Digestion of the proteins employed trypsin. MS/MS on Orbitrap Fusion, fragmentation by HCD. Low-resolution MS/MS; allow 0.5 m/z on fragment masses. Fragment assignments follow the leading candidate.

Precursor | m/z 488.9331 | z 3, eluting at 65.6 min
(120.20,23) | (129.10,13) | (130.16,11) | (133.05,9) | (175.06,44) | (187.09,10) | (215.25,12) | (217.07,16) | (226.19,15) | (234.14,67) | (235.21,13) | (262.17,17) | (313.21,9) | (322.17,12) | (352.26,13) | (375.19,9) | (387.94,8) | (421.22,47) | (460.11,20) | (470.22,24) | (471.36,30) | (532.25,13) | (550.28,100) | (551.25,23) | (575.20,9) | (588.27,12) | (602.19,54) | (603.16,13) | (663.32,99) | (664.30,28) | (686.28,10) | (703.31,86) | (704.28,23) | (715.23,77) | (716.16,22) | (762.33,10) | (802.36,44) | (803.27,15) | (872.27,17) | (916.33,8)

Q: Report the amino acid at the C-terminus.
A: R, arginine.

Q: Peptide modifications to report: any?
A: No, nothing to report.

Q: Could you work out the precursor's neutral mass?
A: Mass (neutral) 1463.777 Da, computed as (m/z − 1.00728) × 3.

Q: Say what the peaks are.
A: 175.06 is y1 +R; 421.22 is y3 +FV; 550.28 is y4 +E; 663.32 is y5 +L; 762.33 is y6 +V; 226.19 is b2 +KP; 313.21 is b3 +S; 460.11 is b4 +F; 588.27 is b5 +Q; 703.31 is b6 +D; 352.26 is b6^2; 802.36 is b7 +V; 532.25 is y4-H2O; 686.28 is b6-NH3; 551.25 is y4 M+1; 664.30 is y5 M+1; 704.28 is b6 M+1; 803.27 is b7 M+1

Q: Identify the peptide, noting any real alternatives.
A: {"KPSFQDVLEFVR": "99%"}